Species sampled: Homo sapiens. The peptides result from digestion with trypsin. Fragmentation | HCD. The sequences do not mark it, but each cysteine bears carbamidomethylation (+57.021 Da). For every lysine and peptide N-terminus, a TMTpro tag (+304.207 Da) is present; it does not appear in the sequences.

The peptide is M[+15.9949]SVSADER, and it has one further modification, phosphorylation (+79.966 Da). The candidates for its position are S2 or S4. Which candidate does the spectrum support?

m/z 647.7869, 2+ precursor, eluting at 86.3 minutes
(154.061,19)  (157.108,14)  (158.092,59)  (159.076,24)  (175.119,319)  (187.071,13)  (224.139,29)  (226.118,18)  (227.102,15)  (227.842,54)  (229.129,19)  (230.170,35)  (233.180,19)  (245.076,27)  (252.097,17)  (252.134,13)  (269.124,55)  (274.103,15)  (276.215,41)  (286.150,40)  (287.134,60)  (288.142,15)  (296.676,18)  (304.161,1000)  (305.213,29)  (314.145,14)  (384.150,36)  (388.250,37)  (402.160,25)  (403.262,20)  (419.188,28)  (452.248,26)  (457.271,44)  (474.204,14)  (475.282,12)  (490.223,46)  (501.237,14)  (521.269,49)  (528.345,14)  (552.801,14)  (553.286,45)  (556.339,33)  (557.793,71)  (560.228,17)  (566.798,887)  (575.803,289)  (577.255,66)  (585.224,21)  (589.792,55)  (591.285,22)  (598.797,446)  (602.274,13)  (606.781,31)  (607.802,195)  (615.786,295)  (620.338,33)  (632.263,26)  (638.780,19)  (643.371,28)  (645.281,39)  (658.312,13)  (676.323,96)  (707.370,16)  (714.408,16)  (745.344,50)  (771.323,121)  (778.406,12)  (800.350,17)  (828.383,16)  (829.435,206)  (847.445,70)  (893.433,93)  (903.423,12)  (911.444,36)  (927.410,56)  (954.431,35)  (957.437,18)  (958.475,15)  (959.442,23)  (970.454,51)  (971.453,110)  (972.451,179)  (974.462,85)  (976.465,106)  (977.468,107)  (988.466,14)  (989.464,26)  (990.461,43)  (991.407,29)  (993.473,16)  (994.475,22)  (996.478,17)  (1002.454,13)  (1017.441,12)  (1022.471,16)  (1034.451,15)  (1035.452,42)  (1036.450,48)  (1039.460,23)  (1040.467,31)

The modification is located at S2, i.e. M[+15.9949]S[+79.9663]VSADER. S2, not S4, is consistent with y5 at 577.255 and y6 at 676.323.

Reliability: 99%
Fragment annotation:
157.108: y1-H2O
158.092: y1-NH3
175.119: y1
274.103: internal-SAD
286.150: y2-H2O
287.134: y2-NH3
304.161: y2
305.213: intact tag
402.160: y3-NH3
419.188: y3
452.248: b1
490.223: y4
521.269: b2-H3PO4
560.228: y5-NH3
577.255: y5
598.797: precursor-H3PO4++
615.786: precursor-CH4SO++
620.338: b3-H3PO4
638.780: precursor-H2O++
658.312: y6-H2O
676.323: y6
707.370: b4-H3PO4
745.344: y7-H3PO4
778.406: b5-H3PO4
893.433: b6-H3PO4
927.410: b6-CH4SO
991.407: b6
1022.471: b7-H3PO4